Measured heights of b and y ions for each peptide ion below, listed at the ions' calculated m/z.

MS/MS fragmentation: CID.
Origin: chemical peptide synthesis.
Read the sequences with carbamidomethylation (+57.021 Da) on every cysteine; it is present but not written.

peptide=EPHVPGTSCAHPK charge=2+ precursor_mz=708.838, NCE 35
1053.5146	3 "y10",
954.4462	100 "y9",
699.3243	8 "y6",
644.3168	36 "y12²⁺",
595.7904	79 "y11²⁺",
463.2299	15 "b4"

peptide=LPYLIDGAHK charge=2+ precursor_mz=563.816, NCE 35
1013.5414	3 "y9",
980.5200	7 "b9",
916.4887	25 "y8",
843.4611	3 "b8",
753.4254	18 "y7",
715.4025	11 "b6",
640.3413	28 "y6",
600.3755	6 "b5",
527.2573	21 "y5",
507.2744	100 "y9²⁺",
490.7636	5 "b9²⁺",
487.2915	13 "b4",
458.7480	32 "y8²⁺",
412.2303	16 "y4",
377.2163	2 "y7²⁺",
374.2074	17 "b3",
284.1717	3 "y2",
211.1441	6 "b2"

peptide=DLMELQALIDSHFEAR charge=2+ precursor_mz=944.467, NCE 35
1713.8153	10 "b15",
1659.8159	1 "y14",
1642.7781	14 "b14",
1528.7754	6 "y13",
1513.7356	10 "b13",
1399.7328	16 "y12",
1366.6671	7 "b12",
1286.6488	44 "y11",
1229.6083	3 "b11",
1158.5902	83 "y10",
1142.5762	4 "b10",
1087.5531	80 "y9",
1027.5492	17 "b9",
974.4690	91 "y8",
914.4652	35 "b8",
886.9536	26 "y15²⁺",
861.3849	100 "y7",
857.4113	1 "b15²⁺",
830.4116	15 "y14²⁺",
821.8927	4 "b14²⁺",
801.3811	34 "b7",
764.8914	14 "y13²⁺",
746.3580	57 "y6",
730.3440	8 "b6",
700.3701	15 "y12²⁺",
659.3260	20 "y5",
643.8280	4 "y11²⁺",
602.2854	12 "b5",
579.7988	3 "y10²⁺",
544.2802	2 "y9²⁺",
522.2671	16 "y4",
489.2014	14 "b4",
487.7382	2 "y8²⁺",
375.1987	6 "y3",
360.1588	3 "b3"

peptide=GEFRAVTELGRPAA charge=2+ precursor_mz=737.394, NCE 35
1060.5422	6 "b10",
1003.5208	5 "b9",
984.5472	14 "y10",
913.5101	9 "y9",
890.4366	19 "b8",
814.4418	13 "y8",
761.3940	2 "b7",
713.3940	8 "y7",
708.8834	5 "y13²⁺",
692.8702	42 "b13²⁺",
660.3464	9 "b6",
657.3517	9 "b12²⁺",
644.3621	100 "y12²⁺",
608.8253	52 "b11²⁺",
584.3515	19 "y6",
570.8278	6 "y11²⁺",
561.2780	3 "b5",
530.7747	1 "b10²⁺",
502.2640	4 "b9²⁺",
490.2408	5 "b4",
471.2674	6 "y5",
457.2587	2 "y9²⁺",
445.7220	3 "b8²⁺",
414.2459	3 "y4",
258.1448	4 "y3"

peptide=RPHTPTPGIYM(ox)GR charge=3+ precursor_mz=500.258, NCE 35
1007.4979	2 "y9",
844.4424	2 "b8",
809.3975	18 "y7",
712.3447	8 "y6",
690.3682	31 "b6",
655.3232	4 "y5",
634.3162	2 "b11²⁺",
623.3058	13 "y11²⁺",
560.7985	3 "b10²⁺",
554.7764	5 "y10²⁺",
542.2391	14 "y4",
492.2677	13 "b4",
479.2669	12 "b9²⁺",
455.7262	1 "y8²⁺",
422.7249	7 "b8²⁺",
405.2024	100 "y7²⁺",
391.2201	2 "b3",
379.1758	3 "y3",
345.6877	16 "b6²⁺",
328.1653	2 "y5²⁺",
271.6232	2 "y4²⁺",
254.1611	25 "b2",
175.1190	1 "y1"

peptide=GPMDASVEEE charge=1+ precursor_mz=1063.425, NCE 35
1006.4034	2 "y9",
916.3717	100 "b9",
909.3506	3 "y8",
787.3291	52 "b8",
778.3101	11 "y7",
663.2832	15 "y6",
658.2865	46 "b7",
592.2460	8 "y5",
559.2181	12 "b6",
505.2140	3 "y4",
472.1860	18 "b5",
406.1456	2 "y3",
401.1489	23 "b4"

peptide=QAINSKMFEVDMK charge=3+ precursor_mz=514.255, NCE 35
899.4001	7 "y7",
768.3597	20 "y6",
706.8492	2 "y12²⁺",
671.3307	29 "y11²⁺",
632.3055	41 "b11²⁺",
621.2913	22 "y5",
614.7887	63 "y10²⁺",
557.7672	27 "y9²⁺",
492.2487	22 "y4",
450.2037	12 "y7²⁺",
393.1802	5 "y3",
384.6835	10 "y6²⁺",
313.1870	5 "b3",
278.1533	100 "y2"

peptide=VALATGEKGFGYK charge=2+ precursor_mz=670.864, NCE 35
1194.6154	13 "b12",
1170.6154	14 "y11",
1057.5312	47 "y10",
1031.5520	7 "b11",
986.4942	91 "y9",
974.5306	11 "b10",
885.4465	72 "y8",
828.4250	14 "y7",
827.4622	5 "b9",
770.4407	4 "b8",
699.3824	26 "y6",
642.3457	13 "b7",
621.3299	66 "y12²⁺",
597.8113	4 "b12²⁺",
585.8113	100 "y11²⁺",
571.2875	28 "y5",
529.2693	37 "y10²⁺",
514.2660	6 "y4",
513.3031	3 "b6",
493.7507	26 "y9²⁺",
487.7689	2 "b10²⁺",
456.2816	4 "b5",
443.2269	3 "y8²⁺",
385.7240	2 "b8²⁺",
367.1976	13 "y3",
355.2340	7 "b4",
310.1761	7 "y2",
284.1969	16 "b3"

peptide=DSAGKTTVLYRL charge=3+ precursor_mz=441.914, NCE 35
760.3835	23 "b8",
663.4188	5 "y5",
661.3151	15 "b7",
604.8535	2 "y11²⁺",
596.8196	7 "b11²⁺",
564.3504	75 "y4",
561.3375	100 "y10²⁺",
525.8190	39 "y9²⁺",
518.7691	2 "b10²⁺",
497.3082	1 "y8²⁺",
459.2198	4 "b5",
451.2664	71 "y3",
433.2607	7 "y7²⁺",
382.7369	2 "y6²⁺",
380.6954	29 "b8²⁺",
332.2130	13 "y5²⁺",
331.1248	3 "b4",
288.2030	5 "y2",
282.6788	54 "y4²⁺",
274.1034	2 "b3",
226.1368	3 "y3²⁺",
203.0663	14 "b2"

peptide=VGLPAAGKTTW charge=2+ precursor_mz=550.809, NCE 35
896.5200	8 "b10",
831.4359	39 "y8",
795.4723	2 "b9",
734.3832	3 "y7",
694.4246	1 "b8",
663.3461	7 "y6",
592.3090	10 "y5",
509.3082	7 "b6",
472.7636	12 "y9²⁺",
448.7636	1 "b10²⁺",
438.2711	3 "b5",
416.2216	100 "y8²⁺",
407.1925	2 "y3",
306.1448	1 "y2",
270.1812	7 "b3",
205.0972	3 "y1"

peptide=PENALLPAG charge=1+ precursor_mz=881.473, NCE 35
806.4407	8 "b8",
735.4036	2 "b7",
638.3508	100 "b6",
525.2667	11 "b5",
412.1827	6 "b4",
357.2133	2 "y4",
341.1456	4 "b3"

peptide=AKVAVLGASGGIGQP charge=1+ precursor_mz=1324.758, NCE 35
1209.6949	100 "b14",
1081.6365	8 "b13",
1024.6150	27 "b12",
911.5309	5 "b11",
856.4523	2 "y10",
854.5094	3 "b10",
797.4880	4 "b9",
743.3682	1 "y9",
710.4559	4 "b8",
639.4188	1 "b7",
582.3973	2 "b6"

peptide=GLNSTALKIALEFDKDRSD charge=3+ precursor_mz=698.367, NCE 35
1473.7948	2 "b14",
1308.6431	3 "y11",
1211.6995	3 "b12",
1195.5590	10 "y10",
1124.5219	4 "y9",
1082.6569	7 "b11",
1018.5366	2 "y18²⁺",
1011.4378	10 "y8",
980.5286	7 "b18²⁺",
969.5728	6 "b10",
961.9945	100 "y17²⁺",
937.0125	3 "b17²⁺",
904.9731	75 "y16²⁺",
898.5356	7 "b9",
882.3952	15 "y7",
861.4570	53 "y15²⁺",
858.9620	8 "b16²⁺",
810.9332	70 "y14²⁺",
801.4485	8 "b15²⁺",
785.4516	6 "b8",
775.4147	31 "y13²⁺",
737.4010	4 "b14²⁺",
735.3268	15 "y6",
718.8726	13 "y12²⁺",
679.8876	40 "b13²⁺",
657.3566	8 "b7",
654.8251	52 "y11²⁺",
620.2998	20 "y5",
606.3533	3 "b12²⁺",
598.2831	15 "y10²⁺",
562.7646	7 "y9²⁺",
544.2725	3 "b6",
541.8320	6 "b11²⁺",
506.2225	6 "y8²⁺",
492.2049	10 "y4",
485.2900	2 "b10²⁺",
473.2354	2 "b5",
449.7715	3 "b9²⁺",
441.7012	15 "y7²⁺",
377.1779	8 "y3",
372.1878	3 "b4",
368.1670	3 "y6²⁺",
310.6536	5 "y5²⁺",
285.1557	2 "b3"